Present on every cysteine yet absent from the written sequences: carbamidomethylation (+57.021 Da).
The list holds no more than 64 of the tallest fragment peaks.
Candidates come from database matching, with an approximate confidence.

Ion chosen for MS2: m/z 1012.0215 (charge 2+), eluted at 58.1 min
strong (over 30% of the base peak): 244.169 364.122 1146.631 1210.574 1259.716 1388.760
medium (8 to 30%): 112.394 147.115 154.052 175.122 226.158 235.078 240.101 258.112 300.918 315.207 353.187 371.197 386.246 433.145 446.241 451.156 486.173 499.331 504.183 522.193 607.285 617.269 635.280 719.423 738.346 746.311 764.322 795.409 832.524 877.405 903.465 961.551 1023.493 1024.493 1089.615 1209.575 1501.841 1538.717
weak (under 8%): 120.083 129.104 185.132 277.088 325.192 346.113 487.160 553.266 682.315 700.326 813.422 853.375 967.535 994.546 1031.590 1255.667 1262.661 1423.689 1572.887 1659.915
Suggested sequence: SM[+15.9949]ESALEIGQELGYIAAPK
ID confidence: almost certain, 99%
Alternatives: none
Elemental formula: C88H143N21O31S
Calculated monoisotopic mass: 2021.9980 Da
Cleavages seen: 15 of 18
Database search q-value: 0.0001
Protein match: Ribonuclease J (rnjA, A0A1D2KE14)
Taxon: Brochothrix thermosphacta
Observed mass: 2022.028 Da
What each peak is:
129.104 y1-H2O+
147.115 y1+
185.132 int(AL)
226.158 y2-H2O+
235.078 b2+
240.101 int(QE-H2O)
244.169 y2+
258.112 int(QE)
277.088 int(M[+15.9949]E)
315.207 y3+
346.113 b3-H2O+
353.187 int(QEL-H2O)
364.122 b3+
371.197 int(QEL)
386.246 y4+
433.145 b4-H2O+
451.156 b4+
499.331 y5+
504.183 b5-H2O+
522.193 b5+
607.285 a6+
617.269 b6-H2O+
635.280 b6+
700.326 b7-CH4SO+
719.423 y7+
746.311 b7-H2O+
764.322 b7+
877.405 b8+
961.551 y9+
1089.615 y10+
1146.631 y11+
1259.716 y12+
1388.760 y13+
1501.841 y14+
1572.887 y15+
1659.915 y16+

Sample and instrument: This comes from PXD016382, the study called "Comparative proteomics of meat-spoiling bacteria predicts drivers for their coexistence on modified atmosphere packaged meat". Recorded for this sample: material: bacterial cells; medium: meat simulation medium; time: exponential growth phase. The digesting enzyme was trypsin. Acquisition details: instrument Q Exactive HF-X, fragmentation HCD.